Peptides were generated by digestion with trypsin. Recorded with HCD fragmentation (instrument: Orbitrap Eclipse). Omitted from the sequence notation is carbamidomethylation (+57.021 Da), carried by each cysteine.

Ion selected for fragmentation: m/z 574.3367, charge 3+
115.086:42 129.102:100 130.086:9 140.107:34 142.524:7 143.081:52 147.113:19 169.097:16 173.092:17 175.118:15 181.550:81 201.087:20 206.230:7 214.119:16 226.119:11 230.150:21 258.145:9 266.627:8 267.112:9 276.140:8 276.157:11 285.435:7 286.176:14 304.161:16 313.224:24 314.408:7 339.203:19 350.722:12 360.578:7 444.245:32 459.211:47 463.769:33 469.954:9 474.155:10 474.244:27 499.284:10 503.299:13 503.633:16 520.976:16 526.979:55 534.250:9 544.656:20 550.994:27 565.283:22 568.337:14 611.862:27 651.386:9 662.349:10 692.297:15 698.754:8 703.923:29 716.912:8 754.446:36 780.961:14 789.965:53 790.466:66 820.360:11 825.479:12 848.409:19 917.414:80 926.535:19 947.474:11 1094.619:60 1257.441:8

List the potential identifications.
AAATK(prop)KPAPEKKPAEK
P(correct): 90%

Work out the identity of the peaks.
147.113,y1+
276.157,y2+
444.245,y4+
350.722,y6++
926.535,y8+
463.769,y8++
1094.619,y10+
611.862,y11++
703.923,y12++
754.446,y13++
503.299,y13+++
789.965,y14++
526.979,y14+++
825.479,y15++
143.081,b2+
214.119,b3+
499.284,b5+
129.102,y1-H2O+
130.086,y1-NH3+
258.145,y2-H2O+
780.961,y14-H2O++
115.086,a2+
568.337,precursor-H2O+++
651.386,int. PAPEKK
503.633,y13+++ isotope
790.466,y14++ isotope